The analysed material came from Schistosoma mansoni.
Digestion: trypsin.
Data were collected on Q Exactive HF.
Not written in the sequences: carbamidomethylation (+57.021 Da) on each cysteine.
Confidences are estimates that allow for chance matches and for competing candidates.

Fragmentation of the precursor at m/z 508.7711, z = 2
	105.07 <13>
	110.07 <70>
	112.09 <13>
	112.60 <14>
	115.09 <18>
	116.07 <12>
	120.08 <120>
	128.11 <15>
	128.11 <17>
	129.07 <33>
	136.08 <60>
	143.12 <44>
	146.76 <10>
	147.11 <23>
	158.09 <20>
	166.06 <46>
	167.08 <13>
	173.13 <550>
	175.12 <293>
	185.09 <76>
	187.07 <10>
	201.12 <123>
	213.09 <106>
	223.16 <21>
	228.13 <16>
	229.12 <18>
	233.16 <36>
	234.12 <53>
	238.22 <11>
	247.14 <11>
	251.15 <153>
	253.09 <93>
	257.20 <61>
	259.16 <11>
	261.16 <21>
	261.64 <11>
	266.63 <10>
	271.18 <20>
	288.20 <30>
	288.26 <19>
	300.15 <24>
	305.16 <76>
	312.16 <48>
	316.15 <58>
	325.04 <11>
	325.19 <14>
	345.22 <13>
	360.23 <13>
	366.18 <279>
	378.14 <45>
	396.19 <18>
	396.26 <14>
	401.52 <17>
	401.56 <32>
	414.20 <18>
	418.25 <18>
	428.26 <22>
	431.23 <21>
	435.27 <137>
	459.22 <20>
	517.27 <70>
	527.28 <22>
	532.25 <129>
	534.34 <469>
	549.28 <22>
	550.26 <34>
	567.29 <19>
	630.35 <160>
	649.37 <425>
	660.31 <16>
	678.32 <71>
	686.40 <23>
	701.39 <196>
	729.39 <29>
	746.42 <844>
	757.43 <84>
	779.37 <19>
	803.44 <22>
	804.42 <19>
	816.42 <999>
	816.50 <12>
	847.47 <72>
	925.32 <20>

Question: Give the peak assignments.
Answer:
- y1, 175.12
- y4, 517.27
- y5, 630.35
- y6, 701.39
- y7, 816.42
- b2, 201.12
- b3, 316.15
- y1-NH3, 158.09
- a2, 173.13
- int(IDA), 300.15
- int(DALN), 414.20
- imm. R-NH3, 112.09

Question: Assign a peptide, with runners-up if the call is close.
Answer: SIDALNIDR
How sure: confident
Lower-ranked matches: none in contention
Probable second peptide in the scan: IHDPSQTPDVFIR (3+), giving b2 251.15, y2 288.20, b3 366.18, y3 435.27, y4 534.34, b5 550.26, y5 649.37, b6 678.32, y6 746.42, b7 779.37, y7 847.47